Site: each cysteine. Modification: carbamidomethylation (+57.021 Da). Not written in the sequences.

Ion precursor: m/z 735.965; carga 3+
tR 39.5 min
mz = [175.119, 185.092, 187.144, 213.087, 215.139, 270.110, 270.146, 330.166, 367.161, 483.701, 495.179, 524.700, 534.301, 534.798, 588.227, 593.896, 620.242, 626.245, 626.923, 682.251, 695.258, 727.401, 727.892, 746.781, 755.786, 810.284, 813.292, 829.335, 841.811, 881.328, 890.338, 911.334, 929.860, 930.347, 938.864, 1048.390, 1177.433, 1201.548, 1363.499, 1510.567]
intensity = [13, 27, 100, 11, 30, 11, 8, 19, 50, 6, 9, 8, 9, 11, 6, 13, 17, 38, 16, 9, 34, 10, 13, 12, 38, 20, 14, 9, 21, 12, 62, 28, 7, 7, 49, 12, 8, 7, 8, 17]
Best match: TLDPPGDFGEEHTDAECCR
Chance of being right: 99%
Theoretical neutral mass: 2204.8739 Da
Explained intensity: 83%
Bonds covered: 13 of 18
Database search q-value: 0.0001
Order taken from the database: T1-L2, G6-D7, G9-E10, A15-E16
Fragment assignments:
m/z 175.119: y1+
m/z 495.179: y3+
m/z 695.258: y5+
m/z 810.284: y6+
m/z 911.334: y7+
m/z 1048.390: y8+
m/z 524.700: y8++
m/z 1177.433: y9+
m/z 1363.499: y11+
m/z 682.251: y11++
m/z 1510.567: y12+
m/z 755.786: y12++
m/z 841.811: y14++
m/z 890.338: y15++
m/z 938.864: y16++
m/z 626.245: y16+++
m/z 215.139: b2+
m/z 330.166: b3+
m/z 746.781: y12-H2O++
m/z 881.328: y15-H2O++
m/z 929.860: y16-H2O++
m/z 930.347: y16-NH3++
m/z 187.144: a2+
m/z 185.092: DP-CO internal
m/z 213.087: DP internal
m/z 270.110: PGD internal
m/z 367.161: DPPG internal

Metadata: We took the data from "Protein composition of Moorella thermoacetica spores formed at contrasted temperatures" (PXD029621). organism=Moorella thermoacetica ATCC 39073. Sample conditions: strain: ATCC 39073; material: spores; treatment: sporulation at 55 °C; medium: meat liver agar; extract: total spore protein extract. Enzymatic digestion was performed using trypsin. The instrument in this experiment was Exactive Plus; ions were fragmented by HCD.